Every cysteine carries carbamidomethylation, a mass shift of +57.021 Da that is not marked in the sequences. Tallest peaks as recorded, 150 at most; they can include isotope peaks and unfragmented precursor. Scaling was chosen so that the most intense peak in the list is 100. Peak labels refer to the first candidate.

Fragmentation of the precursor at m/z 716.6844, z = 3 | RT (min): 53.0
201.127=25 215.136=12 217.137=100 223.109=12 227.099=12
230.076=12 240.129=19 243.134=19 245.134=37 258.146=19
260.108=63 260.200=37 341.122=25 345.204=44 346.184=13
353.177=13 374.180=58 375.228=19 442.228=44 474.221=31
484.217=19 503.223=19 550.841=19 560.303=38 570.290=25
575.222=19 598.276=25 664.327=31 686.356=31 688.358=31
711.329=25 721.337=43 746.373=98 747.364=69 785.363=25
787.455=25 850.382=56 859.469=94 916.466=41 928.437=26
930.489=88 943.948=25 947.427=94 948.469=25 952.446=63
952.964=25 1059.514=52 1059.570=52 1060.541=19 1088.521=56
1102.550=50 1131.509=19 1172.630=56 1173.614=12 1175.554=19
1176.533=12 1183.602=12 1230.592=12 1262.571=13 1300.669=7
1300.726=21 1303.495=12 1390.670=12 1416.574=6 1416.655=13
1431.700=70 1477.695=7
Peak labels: 260.200 is y2 +IK | 375.228 is y3 +D | 664.327 is y6 +SSD | 721.337 is y7 +G | 850.382 is y8 +E | 947.427 is y9 +P | 474.221 is y9^2 | 1175.554 is y11 +DL | 1262.571 is y12 +S | 1390.670 is y13 +K | 952.446 is y18^2 | 245.134 is b2 +MI | 374.180 is b3 +E | 1088.521 is b10 | 943.948 is y18-17^2 | 1183.602 is b11-18 | 217.137 is a2 | 346.184 is a3 | 1060.541 is a10
Putative peptide: MIEVLGDKSDLPEGSSDDIK
ID confidence: secure
Formula: C90H150N22O36S; Precursor neutral mass: 2147.031 Da

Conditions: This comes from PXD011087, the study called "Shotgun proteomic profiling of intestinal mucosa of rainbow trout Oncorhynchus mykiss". organism=Oncorhynchus mykiss. Sample conditions: material: posterior intestinal mucosa; treatment: mock exposure (sterile tryptic soya broth); time: 3 days post exposure; extract: FASP tryptic digest. The proteins had been digested by trypsin. Acquisition was done on TripleTOF 5600.